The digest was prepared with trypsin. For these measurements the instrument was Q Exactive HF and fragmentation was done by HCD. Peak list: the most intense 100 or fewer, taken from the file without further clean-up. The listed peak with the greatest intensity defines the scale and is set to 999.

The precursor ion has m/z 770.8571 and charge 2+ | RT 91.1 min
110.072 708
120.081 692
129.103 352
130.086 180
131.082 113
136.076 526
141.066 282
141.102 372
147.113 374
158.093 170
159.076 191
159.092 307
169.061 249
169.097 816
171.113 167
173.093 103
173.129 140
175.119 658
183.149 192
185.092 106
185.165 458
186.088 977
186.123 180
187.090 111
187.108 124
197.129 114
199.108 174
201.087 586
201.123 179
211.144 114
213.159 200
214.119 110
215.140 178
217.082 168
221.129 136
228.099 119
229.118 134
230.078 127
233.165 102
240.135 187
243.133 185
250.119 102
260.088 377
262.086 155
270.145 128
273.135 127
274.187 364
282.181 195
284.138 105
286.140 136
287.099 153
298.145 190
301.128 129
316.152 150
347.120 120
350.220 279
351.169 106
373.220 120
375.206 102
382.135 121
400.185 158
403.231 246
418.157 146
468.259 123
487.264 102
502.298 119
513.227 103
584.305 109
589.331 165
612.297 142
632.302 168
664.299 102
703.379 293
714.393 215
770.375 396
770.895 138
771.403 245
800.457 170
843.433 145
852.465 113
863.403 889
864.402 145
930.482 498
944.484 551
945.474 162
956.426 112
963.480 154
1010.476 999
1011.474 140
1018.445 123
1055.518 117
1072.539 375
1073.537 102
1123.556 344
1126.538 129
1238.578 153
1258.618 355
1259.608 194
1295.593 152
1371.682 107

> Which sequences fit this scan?
ASSGDLFC(+57.02)NSVEVR [confident, 99%]

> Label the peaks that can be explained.
| m/z | ion |
|---|---|
| 1010.476 | y8 |
| 863.403 | y7 |
| 120.081 | imm. F |
| 175.119 | y1 |
| 260.088 | int. SGD |
| 274.187 | y2 |
| 1123.556 | y9 |
| 703.379 | y6 |
| 141.066 | b2-H2O |
| 403.231 | y3 |
| 159.076 | b2 |
| 158.093 | y1-NH3 |
| 589.331 | y5 |
| 1238.578 | y10 |
| 1295.593 | y11 |
| 316.152 | int. SVE |
| 418.157 | b5 |
| 864.402 | y7 isotope |
| 1011.474 | y8 isotope |
| 286.140 | int. GDL |
| 347.120 | int. SSGD |
| 502.298 | y4 |
| 228.099 | b3-H2O |
| 131.082 | a2 |
| 513.227 | b6-H2O |

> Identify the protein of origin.
Ground-like domain-containing protein (grl-21, Q23248, Caenorhabditis elegans), residues 94 to 107.

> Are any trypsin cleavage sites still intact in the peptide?
No missed sites.

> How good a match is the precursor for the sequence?
Compared with the calculated m/z (770.8567), the error amounts to +0.6 ppm.